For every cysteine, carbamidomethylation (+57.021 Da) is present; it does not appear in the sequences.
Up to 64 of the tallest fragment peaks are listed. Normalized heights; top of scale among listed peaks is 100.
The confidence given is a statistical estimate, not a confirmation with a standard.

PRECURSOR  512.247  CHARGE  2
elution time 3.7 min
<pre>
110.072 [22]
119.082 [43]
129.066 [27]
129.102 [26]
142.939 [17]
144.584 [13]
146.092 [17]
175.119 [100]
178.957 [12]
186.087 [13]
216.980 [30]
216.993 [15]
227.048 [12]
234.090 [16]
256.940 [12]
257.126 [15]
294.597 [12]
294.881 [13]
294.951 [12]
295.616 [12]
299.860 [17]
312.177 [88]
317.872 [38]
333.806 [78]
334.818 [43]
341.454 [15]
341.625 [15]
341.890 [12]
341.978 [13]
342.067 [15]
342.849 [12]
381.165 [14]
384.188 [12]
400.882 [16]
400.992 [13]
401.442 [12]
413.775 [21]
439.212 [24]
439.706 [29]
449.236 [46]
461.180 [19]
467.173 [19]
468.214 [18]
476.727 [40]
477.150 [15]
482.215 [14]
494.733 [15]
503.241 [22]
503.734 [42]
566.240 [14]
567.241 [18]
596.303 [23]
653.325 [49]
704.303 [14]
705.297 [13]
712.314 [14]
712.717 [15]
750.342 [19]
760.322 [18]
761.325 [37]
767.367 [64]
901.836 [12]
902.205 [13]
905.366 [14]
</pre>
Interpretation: AGQNGFHHR
Confidence in the match: 0.99
Modifications: none
Matched intensity: 42%
Protein's organism: Phaffia rhodozyma
Precursor neutral mass: 1022.479 Da
Annotation:
imm. H: 110.07
b2: 129.07
y1: 175.12
internal GQ: 186.09
b3: 257.13
y2: 312.18
y6^2+: 384.19
y7-17^2+: 439.71
y3: 449.24
y8-17^2+: 468.21
y8^2+: 476.73
precursor-18^2+: 503.24
precursor-17^2+: 503.73
y4: 596.30
y5: 653.33
b7: 712.31
y6-17: 750.34
y6: 767.37

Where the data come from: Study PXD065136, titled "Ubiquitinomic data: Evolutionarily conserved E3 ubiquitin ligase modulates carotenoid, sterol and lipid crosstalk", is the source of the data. Sample source (organism): Phaffia rhodozyma. Sample conditions: strain: CBS 6938; material: cells; time: 12 h culture; extract: K-ε-GG ubiquitin remnant peptide enrichment. The proteins underwent trypsin digestion. How were the spectra acquired? On Q Exactive HF-X, using HCD.